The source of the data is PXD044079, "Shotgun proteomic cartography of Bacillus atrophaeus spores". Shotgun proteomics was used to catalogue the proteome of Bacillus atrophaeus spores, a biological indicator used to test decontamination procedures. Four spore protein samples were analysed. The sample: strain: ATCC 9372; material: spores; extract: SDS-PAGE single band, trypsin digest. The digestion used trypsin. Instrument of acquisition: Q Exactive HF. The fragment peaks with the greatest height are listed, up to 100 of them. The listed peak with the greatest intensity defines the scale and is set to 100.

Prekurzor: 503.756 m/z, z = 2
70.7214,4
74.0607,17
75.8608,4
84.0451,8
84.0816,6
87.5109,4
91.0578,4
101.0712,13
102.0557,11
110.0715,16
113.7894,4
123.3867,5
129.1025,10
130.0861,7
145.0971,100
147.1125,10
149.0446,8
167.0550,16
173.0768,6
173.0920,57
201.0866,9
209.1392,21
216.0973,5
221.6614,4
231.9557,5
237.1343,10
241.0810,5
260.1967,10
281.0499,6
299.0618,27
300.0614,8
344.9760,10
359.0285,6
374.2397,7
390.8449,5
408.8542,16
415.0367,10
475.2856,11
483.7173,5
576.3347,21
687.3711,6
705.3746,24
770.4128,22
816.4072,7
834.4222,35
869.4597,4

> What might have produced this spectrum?
TAEETTNLK [99%]

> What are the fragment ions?
147.11: y1, 260.20: y2, 374.24: y3, 475.29: y4, 576.33: y5, 705.37: y6, 834.42: y7, 173.09: b2, 129.10: y1-H2O, 130.09: y1-NH3, 687.37: y6-H2O, 816.41: y7-H2O, 74.06: a1, 145.10: a2, 201.09: internal AE, 216.10: internal TN, 84.05: imm. E-H2O, 84.08: imm. K-NH3, 102.06: imm. E